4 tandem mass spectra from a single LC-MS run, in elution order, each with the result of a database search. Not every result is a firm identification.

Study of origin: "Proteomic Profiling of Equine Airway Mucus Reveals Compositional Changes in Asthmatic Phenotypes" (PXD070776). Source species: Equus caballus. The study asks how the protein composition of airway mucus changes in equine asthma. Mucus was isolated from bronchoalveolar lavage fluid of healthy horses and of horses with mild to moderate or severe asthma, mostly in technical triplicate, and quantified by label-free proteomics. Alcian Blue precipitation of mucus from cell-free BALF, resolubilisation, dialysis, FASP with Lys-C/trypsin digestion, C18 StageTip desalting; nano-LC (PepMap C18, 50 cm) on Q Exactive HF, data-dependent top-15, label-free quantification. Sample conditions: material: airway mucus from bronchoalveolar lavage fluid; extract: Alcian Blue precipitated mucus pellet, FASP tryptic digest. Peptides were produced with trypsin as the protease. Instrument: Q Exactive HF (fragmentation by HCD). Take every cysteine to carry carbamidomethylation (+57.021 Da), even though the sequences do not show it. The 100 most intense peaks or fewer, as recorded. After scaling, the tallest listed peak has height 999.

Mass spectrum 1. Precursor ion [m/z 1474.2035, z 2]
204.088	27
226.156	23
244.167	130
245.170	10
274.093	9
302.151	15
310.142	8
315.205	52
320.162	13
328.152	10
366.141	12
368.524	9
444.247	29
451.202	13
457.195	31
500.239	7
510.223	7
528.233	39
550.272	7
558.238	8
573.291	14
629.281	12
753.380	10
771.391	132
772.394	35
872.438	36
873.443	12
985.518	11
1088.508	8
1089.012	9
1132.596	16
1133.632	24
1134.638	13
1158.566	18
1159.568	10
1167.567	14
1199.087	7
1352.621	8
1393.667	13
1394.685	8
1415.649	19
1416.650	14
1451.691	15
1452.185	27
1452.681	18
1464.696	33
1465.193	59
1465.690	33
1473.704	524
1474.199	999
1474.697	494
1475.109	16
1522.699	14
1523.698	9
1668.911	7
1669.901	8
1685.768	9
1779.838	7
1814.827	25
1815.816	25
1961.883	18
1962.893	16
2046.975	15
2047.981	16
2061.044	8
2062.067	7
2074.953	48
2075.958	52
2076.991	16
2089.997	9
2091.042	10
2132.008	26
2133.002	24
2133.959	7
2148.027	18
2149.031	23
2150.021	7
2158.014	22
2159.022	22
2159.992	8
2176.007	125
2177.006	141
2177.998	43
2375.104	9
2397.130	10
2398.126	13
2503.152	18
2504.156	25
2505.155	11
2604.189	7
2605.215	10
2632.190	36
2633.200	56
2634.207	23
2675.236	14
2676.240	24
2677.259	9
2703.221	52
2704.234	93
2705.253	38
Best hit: none found
Observed mass: 2946.392 Da

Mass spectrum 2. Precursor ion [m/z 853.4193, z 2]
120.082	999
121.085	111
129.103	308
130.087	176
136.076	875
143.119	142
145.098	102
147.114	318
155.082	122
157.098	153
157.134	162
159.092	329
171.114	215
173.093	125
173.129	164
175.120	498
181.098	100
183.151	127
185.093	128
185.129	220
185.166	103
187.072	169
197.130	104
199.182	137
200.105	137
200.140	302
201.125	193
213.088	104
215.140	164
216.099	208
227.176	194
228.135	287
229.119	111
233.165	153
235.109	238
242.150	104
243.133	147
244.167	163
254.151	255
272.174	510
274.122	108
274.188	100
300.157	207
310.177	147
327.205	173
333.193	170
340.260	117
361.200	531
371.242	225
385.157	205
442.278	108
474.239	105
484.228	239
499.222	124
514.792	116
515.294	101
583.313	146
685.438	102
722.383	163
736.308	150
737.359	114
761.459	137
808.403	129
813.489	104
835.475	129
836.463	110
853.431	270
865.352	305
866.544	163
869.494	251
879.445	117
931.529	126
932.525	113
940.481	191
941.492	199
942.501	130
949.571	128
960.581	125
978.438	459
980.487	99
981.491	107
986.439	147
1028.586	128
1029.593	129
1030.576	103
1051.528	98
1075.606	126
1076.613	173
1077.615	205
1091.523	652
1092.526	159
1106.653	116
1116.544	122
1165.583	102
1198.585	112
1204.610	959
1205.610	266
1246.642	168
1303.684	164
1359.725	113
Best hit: no peptide assigned
Observed mass: 1704.824 Da

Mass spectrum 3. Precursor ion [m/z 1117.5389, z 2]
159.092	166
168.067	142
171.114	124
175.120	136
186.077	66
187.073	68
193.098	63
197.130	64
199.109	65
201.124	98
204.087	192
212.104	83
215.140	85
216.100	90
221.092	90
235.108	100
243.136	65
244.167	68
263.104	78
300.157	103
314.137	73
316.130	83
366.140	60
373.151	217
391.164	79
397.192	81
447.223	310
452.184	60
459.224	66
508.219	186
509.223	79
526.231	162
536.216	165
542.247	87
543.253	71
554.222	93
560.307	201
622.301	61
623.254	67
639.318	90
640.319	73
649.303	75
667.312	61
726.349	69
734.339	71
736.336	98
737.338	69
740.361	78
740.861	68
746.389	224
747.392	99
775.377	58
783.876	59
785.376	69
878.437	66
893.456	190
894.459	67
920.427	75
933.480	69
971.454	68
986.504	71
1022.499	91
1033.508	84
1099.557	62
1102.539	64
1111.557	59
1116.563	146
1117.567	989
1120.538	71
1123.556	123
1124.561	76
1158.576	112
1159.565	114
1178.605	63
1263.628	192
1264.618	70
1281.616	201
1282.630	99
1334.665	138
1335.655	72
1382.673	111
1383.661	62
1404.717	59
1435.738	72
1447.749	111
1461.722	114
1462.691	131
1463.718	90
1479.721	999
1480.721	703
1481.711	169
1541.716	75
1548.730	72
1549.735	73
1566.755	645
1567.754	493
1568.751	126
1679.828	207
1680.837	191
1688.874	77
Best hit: none found
Observed mass: 2233.063 Da
Some peaks fit a peptide that may have been co-isolated: EGFGYLSPTGTTEFWLGNEK, charge 2, m/z 1117.04; its peaks: 187.07 (b2), 391.16 (b4), 447.22 (y4), 554.22 (b5), 560.31 (y5), 667.31 (b6), 893.46 (y7), 1022.50 (y8), 1281.62 (y11), 1679.83 (y15)

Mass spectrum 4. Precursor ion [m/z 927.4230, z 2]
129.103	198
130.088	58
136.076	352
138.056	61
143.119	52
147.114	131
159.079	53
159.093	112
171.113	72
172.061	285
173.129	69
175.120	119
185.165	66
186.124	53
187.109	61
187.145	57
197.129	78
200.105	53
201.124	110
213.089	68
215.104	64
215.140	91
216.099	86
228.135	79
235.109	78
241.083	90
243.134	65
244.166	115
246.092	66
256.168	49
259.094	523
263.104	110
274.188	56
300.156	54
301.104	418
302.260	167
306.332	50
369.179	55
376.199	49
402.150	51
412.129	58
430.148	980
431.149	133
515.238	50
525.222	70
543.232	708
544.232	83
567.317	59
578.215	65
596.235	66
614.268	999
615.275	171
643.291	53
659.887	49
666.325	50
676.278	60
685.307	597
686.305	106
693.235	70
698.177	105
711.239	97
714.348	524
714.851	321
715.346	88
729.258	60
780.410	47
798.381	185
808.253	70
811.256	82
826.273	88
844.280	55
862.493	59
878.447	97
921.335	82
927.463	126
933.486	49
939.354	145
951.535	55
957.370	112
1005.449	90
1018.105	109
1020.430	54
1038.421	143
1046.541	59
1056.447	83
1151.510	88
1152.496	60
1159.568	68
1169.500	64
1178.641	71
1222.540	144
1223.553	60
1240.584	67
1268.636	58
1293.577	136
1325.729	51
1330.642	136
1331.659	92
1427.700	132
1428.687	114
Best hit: none found
Observed mass: 1852.831 Da